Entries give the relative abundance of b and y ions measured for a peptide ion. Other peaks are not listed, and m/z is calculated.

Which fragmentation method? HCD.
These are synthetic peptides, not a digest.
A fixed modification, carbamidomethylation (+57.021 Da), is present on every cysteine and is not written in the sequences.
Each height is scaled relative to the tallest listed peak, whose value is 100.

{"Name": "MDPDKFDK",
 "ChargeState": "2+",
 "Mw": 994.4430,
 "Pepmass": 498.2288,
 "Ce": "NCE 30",
 "Mz": [147.113,247.075,262.140,375.195,409.208,432.709,537.303,652.330,749.383,849.345,864.410],
 "i": [8,37,4,98,10,11,15,14,100,1,17],
 "ion": ["y1","b2","y2","y6^2","y3","y7^2","y4","y5","y6","b7","y7"]}

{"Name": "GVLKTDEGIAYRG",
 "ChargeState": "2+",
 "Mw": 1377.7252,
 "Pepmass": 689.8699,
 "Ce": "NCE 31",
 "Mz": [157.097,232.140,270.181,395.204,398.276,466.241,499.324,555.283,579.325,611.825,614.351,636.346,661.359,743.393,765.389,880.416,981.464,1109.559,1222.643],
 "i": [11,2,8,3,4,12,8,50,2,40,6,18,5,4,25,33,100,26,8],
 "ion": ["b2","y2","b3","y3","b4","y4","b5","y10^2","y5","y11^2","b6","y6","y12^2","b7","y7","y8","y9","y10","y11"]}

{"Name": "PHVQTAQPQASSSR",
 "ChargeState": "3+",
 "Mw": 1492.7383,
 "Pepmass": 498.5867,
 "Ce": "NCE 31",
 "Mz": [175.119,231.627,235.119,282.150,317.669,334.187,349.183,366.685,381.698,430.225,436.215,462.246,507.252,563.294,634.331,635.311,732.363,762.389,860.422],
 "i": [4,1,18,7,5,7,5,77,2,5,27,13,61,18,34,28,100,35,2],
 "ion": ["y1","b4^2","b2","b5^2","b6^2","b3","y3","y7^2","b7^2","b8^2","y4","b4","y5","b5","b6","y6","y7","b7","y8"]}

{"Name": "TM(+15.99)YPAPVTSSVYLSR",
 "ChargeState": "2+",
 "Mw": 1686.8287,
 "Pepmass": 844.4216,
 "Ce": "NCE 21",
 "Mz": [175.119,249.090,262.151,375.235,412.154,506.277,509.206,538.298,554.803,580.244,638.848,720.380,724.399,776.365,793.898,811.431,877.412,912.479,1011.547,1108.600,1150.545,1179.637,1276.690,1313.608,1426.692,1439.753],
 "i": [4,58,5,3,70,2,2,8,4,26,23,69,2,13,2,4,3,22,2,46,2,6,100,2,2,22],
 "ion": ["y1","b2","y2","y3","b3","y9^2","b4","y4","y10^2","b5","y12^2","y13^2","y6","b7","y14^2","y7","b8","y8","y9","y10","b11","y11","y12","b12","b13","y13"]}

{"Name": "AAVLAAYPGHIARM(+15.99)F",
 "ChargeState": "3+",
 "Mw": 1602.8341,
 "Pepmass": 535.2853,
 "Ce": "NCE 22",
 "Mz": [143.081,166.086,242.150,355.234,426.271,472.742,497.308,540.260,554.274,589.792,625.311,653.344,681.853,731.387,766.906,944.477],
 "i": [9,1,36,13,7,26,2,2,18,38,100,2,73,16,2,8],
 "ion": ["b2","y1","b3","b4","b5","y8^2","b6","y4","y9^2","y10^2","y11^2","y5","y12^2","y13^2","y14^2","y8"]}